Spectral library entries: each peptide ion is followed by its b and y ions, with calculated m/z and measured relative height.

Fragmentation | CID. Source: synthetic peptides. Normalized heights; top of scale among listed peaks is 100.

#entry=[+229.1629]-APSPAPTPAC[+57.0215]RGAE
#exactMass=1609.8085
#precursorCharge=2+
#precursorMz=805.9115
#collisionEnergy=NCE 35
Product m/z & norm. int. % & Ion \\
1310.616 & 100 & y13 \\
1213.563 & 8 & y12 \\
1179.603 & 7 & b10 \\
1126.531 & 64 & y11 \\
1029.478 & 3 & y10 \\
1019.572 & 8 & b9 \\
958.441 & 48 & y9 \\
861.388 & 3 & y8 \\
851.482 & 38 & b7 \\
760.341 & 62 & y7 \\
750.435 & 18 & b6 \\
732.385 & 36 & b13^2 \\
696.866 & 34 & b12^2 \\
668.356 & 36 & b11^2 \\
655.812 & 28 & y13^2 \\
653.382 & 66 & b5 \\
607.285 & 8 & y12^2 \\
592.251 & 8 & y5 \\
563.769 & 10 & y11^2 \\
515.243 & 3 & y10^2 \\
485.292 & 38 & b3 \\
479.724 & 8 & y9^2 \\
432.220 & 8 & y4 \\
398.260 & 7 & b2 \\
380.674 & 7 & y7^2 \\
301.207 & 38 & b1 \\

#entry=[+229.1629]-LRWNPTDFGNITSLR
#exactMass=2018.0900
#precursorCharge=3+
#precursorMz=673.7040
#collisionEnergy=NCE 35
Product m/z & norm. int. % & Ion \\
1220.627 & 3 & y11 \\
1123.574 & 2 & y10 \\
1112.605 & 2 & b7 \\
1022.527 & 7 & y9 \\
922.996 & 4 & b14^2 \\
907.500 & 40 & y8 \\
896.530 & 2 & b5 \\
866.454 & 8 & b13^2 \\
822.938 & 4 & b12^2 \\
799.478 & 3 & b4 \\
772.415 & 6 & b11^2 \\
760.431 & 10 & y7 \\
715.873 & 19 & b10^2 \\
703.410 & 3 & y6 \\
658.851 & 16 & b9^2 \\
630.340 & 8 & b8^2 \\
610.817 & 3 & y11^2 \\
589.367 & 4 & y5 \\
562.291 & 1 & y10^2 \\
556.806 & 100 & b7^2 \\
499.355 & 8 & b2 \\
476.283 & 6 & y4 \\
448.769 & 1 & b5^2 \\
400.242 & 4 & b4^2 \\
375.235 & 2 & y3 \\
352.208 & 1 & y6^2 \\
343.254 & 2 & b1 \\
250.181 & 1 & b2^2 \\

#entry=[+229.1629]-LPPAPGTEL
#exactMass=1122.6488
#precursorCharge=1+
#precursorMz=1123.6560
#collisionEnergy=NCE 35
Product m/z & norm. int. % & Ion \\
992.561 & 6 & b8 \\
863.519 & 1 & b7 \\
781.409 & 100 & y8 \\
684.356 & 1 & y7 \\
608.397 & 9 & b4 \\
587.304 & 3 & y6 \\
516.266 & 11 & y5 \\
343.254 & 2 & b1 \\

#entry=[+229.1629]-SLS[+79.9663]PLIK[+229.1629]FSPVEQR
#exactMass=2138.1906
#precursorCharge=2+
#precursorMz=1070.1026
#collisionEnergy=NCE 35
Product m/z & norm. int. % & Ion \\
1965.086 & 2 & b13 \\
1837.028 & 15 & b12 \\
1823.003 & 1 & y13 \\
1709.919 & 3 & y12 \\
1707.985 & 4 & b11 \\
1542.921 & 100 & y11 \\
1511.864 & 1 & b9 \\
1445.868 & 1 & y10 \\
1424.832 & 12 & b8 \\
1332.784 & 11 & y9 \\
1277.763 & 10 & b7 \\
1219.700 & 61 & y8 \\
983.047 & 7 & b13^2 \\
920.506 & 35 & b6 \\
919.017 & 9 & b12^2 \\
862.442 & 37 & y7 \\
855.463 & 14 & y12^2 \\
854.496 & 5 & b11^2 \\
807.422 & 27 & b5 \\
804.962 & 4 & b10^2 \\
771.964 & 21 & y11^2 \\
756.436 & 6 & b9^2 \\
723.438 & 2 & y10^2 \\
715.373 & 28 & y6 \\
628.341 & 40 & y5 \\
610.353 & 4 & y8^2 \\
597.285 & 4 & b3 \\
531.289 & 2 & y4 \\
432.220 & 2 & y3 \\
430.286 & 4 & b2 \\
317.202 & 3 & b1 \\
303.178 & 3 & y2 \\

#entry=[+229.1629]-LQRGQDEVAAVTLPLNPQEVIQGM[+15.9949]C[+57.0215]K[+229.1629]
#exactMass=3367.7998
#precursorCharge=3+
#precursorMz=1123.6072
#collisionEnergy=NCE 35
Product m/z & norm. int. % & Ion \\
1973.040 & 6 & y15 \\
1935.086 & 12 & b16 \\
1871.992 & 4 & y14 \\
1821.043 & 5 & b15 \\
1758.908 & 53 & y13 \\
1661.855 & 2 & y12 \\
1610.906 & 42 & b13 \\
1548.771 & 10 & y11 \\
1497.822 & 9 & b12 \\
1497.273 & 2 & b25^2 \\
1434.728 & 41 & y10 \\
1417.258 & 6 & b24^2 \\
1396.775 & 20 & b11 \\
1371.704 & 4 & y23^2 \\
1343.740 & 6 & b23^2 \\
1337.675 & 3 & y9 \\
1315.229 & 29 & b22^2 \\
1297.706 & 6 & b10 \\
1251.200 & 23 & b21^2 \\
1226.669 & 6 & b9 \\
1221.650 & 2 & y20^2 \\
1209.617 & 5 & y8 \\
1194.658 & 19 & b20^2 \\
1157.129 & 2 & y19^2 \\
1155.632 & 5 & b8 \\
1145.124 & 5 & b19^2 \\
1080.574 & 19 & y7 \\
1072.076 & 7 & y17^2 \\
1056.564 & 2 & b7 \\
1036.558 & 3 & y16^2 \\
1016.573 & 5 & b17^2 \\
987.023 & 7 & y15^2 \\
981.506 & 16 & y6 \\
968.047 & 57 & b16^2 \\
936.500 & 9 & y14^2 \\
927.521 & 10 & b6 \\
911.025 & 9 & b15^2 \\
879.958 & 45 & y13^2 \\
868.422 & 16 & y5 \\
854.483 & 3 & b14^2 \\
812.494 & 1 & b5 \\
805.957 & 27 & b13^2 \\
774.889 & 6 & y11^2 \\
749.415 & 45 & b12^2 \\
740.363 & 100 & y4 \\
717.868 & 14 & y10^2 \\
698.891 & 24 & b11^2 \\
684.435 & 3 & b4 \\
683.342 & 3 & y3 \\
649.357 & 29 & b10^2 \\
627.414 & 2 & b3 \\
613.838 & 14 & b9^2 \\
578.320 & 5 & b8^2 \\
536.306 & 4 & y2 \\
528.785 & 5 & b7^2 \\
464.264 & 12 & b6^2 \\
376.276 & 2 & y1 \\

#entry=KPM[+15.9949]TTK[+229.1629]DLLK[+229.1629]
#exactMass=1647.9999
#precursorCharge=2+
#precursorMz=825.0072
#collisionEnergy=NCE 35
Product m/z & norm. int. % & Ion \\
1276.824 & 1 & y7 \\
1273.739 & 69 & b9 \\
1175.776 & 10 & y6 \\
1160.655 & 66 & b8 \\
1074.729 & 1 & y5 \\
1047.571 & 27 & b7 \\
932.544 & 29 & b6 \\
760.960 & 12 & y9^2 \\
717.471 & 43 & y4 \\
712.433 & 62 & y8^2 \\
638.916 & 5 & y7^2 \\
637.373 & 7 & b9^2 \\
602.444 & 23 & y3 \\
588.392 & 59 & y6^2 \\
575.286 & 5 & b5 \\
537.868 & 4 & y5^2 \\
524.289 & 2 & b7^2 \\
489.360 & 82 & y2 \\
474.238 & 13 & b4 \\
376.276 & 100 & y1 \\
373.190 & 2 & b3 \\
288.147 & 2 & b5^2 \\